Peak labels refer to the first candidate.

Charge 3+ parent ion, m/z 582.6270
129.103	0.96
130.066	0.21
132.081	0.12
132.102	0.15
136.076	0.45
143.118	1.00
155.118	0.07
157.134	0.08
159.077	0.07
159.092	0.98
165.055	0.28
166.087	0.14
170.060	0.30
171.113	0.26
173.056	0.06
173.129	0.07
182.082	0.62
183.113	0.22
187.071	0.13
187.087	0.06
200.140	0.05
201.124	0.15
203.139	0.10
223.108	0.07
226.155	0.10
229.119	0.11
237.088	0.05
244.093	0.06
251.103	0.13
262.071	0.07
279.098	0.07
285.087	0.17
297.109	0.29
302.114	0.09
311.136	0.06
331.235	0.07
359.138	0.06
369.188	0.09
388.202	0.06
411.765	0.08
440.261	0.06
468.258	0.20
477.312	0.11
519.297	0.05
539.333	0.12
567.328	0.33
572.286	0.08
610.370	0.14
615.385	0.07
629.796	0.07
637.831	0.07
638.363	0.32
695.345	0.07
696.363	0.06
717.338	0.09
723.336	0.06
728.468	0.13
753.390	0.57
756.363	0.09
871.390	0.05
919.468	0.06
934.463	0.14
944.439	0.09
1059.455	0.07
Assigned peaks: y1 = 132.102; a2 = 143.118; imm W = 159.092; b2 = 171.113; y2 = 203.139; internal DGA = 244.093; y3 = 331.235; internal WDG = 359.138; internal GMKA = 388.202; y5 = 519.297; y12^2 = 637.831; y13^2 = 695.345; y8 = 919.468
Suggested sequence: AVWDGANIERN[Deamidated]GMKAL
Match probability: 0.95
Formula: C75H120N22O24S
Bond coverage: 8 of 15
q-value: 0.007
Taxon: Nitrospira moscoviensis

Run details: The sample comes from Nitrospira moscoviensis. Enzyme: chymotrypsin. Acquisition was done on Q Exactive.